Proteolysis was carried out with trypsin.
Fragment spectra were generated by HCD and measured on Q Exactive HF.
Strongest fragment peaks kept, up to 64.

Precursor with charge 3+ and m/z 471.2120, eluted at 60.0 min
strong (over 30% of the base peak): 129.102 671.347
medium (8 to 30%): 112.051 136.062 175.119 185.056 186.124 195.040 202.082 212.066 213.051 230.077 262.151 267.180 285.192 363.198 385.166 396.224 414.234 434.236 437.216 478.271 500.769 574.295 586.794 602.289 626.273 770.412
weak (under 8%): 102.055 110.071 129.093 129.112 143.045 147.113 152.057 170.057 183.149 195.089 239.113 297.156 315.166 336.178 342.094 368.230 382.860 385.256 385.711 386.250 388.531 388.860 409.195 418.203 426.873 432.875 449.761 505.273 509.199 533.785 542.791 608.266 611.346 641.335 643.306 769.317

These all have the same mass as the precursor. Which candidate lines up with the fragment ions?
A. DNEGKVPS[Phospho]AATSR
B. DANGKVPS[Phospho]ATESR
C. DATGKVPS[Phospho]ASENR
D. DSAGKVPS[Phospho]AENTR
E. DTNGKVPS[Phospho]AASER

A, which is DNEGKVPS[Phospho]AATSR. b and y ions matched: 9 for A, 2 for B, 2 for C, 1 for D and 1 for E.

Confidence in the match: confident, 99%
Assignments:
ion	m/z
y1	175.119
y2	262.151
y3	363.198
y4	434.236
y5	505.273
y7	769.317
y7(2+)	385.166
b2	230.077
b6	643.306
y6-H3PO4	574.295
y7-H3PO4	671.347
y7-H3PO4(2+)	336.178
y8-H3PO4	770.412
y8-H3PO4(2+)	385.711
y9-H3PO4(2+)	449.761
y10-H3PO4(2+)	478.271
y11-H3PO4(2+)	542.791
b2-H2O	212.066
b2-NH3	213.051
b3-NH3	342.094
b6-NH3	626.273
a2	202.082
int GK	186.124
int GKV	285.192
int EGK-H2O	297.156
int EGK	315.166
int EGKV	414.234
E immonium	102.055
R immonium	129.112